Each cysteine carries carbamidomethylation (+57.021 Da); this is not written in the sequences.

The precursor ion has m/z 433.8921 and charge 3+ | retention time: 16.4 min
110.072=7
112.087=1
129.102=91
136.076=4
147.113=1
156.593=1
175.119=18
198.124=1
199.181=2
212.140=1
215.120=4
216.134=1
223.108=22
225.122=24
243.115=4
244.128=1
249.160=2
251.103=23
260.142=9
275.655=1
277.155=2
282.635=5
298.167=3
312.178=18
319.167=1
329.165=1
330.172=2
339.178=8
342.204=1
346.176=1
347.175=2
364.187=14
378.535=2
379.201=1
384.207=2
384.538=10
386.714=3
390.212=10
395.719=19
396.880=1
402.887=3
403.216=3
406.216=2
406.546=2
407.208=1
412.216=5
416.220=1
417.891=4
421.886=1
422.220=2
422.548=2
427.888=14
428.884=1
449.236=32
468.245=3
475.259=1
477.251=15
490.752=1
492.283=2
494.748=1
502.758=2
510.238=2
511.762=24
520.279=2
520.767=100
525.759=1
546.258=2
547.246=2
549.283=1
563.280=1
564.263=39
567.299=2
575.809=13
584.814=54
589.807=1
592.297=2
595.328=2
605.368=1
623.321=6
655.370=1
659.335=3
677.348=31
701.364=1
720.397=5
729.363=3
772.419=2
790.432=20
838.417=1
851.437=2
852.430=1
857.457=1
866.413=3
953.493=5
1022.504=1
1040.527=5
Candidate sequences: {"MKSYLIDHHR": "secure, 99%"}
Mods: none
Molecular formula: C57H90N18O15S
Calculated monoisotopic mass: 1298.6554 Da
Precursor error: -0.7 ppm
Matched intensity: 76%
Backbone bonds with an ion: 9 of 9
Neutral mass: 1298.654 Da
Order taken from the database: none
Identified fragments: {"520.767": "y8^2", "584.814": "y9^2", "564.263": "y4", "449.236": "y3", "677.348": "y5", "511.762": "y8-18^2", "225.122": "y3^2", "251.103": "int. SY", "223.108": "int. SY-28", "790.432": "y6", "395.719": "y6^2", "175.119": "y1", "312.178": "y2", "477.251": "y7^2", "364.187": "int. SYL", "427.888": "p-18^3", "575.809": "y9-18^2", "390.212": "y9^3", "260.142": "b2", "339.178": "y5^2", "110.072": "immonium H", "623.321": "b5", "1040.527": "y8", "953.493": "y7", "282.635": "y4^2", "243.115": "b2-17", "136.076": "immonium Y", "468.245": "y7-18^2", "386.714": "y6-18^2", "659.335": "y5-18", "347.175": "b3", "277.155": "int. YL", "330.172": "y5-18^2", "772.419": "y6-18", "851.437": "b7", "249.160": "int. YL-28", "510.238": "b4", "546.258": "y4-18", "595.328": "a5", "492.283": "int. KSYL", "342.204": "int. LID", "198.124": "int. KS-18", "216.134": "int. KS", "346.176": "int. SYL-18", "329.165": "b3-18", "112.087": "immonium R-17", "563.280": "b9^2", "494.748": "b8^2", "156.593": "y2^2"}

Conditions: Conditions of this sample: run type: standard. These are HCD spectra. No biological sample was used; the peptides were synthesised.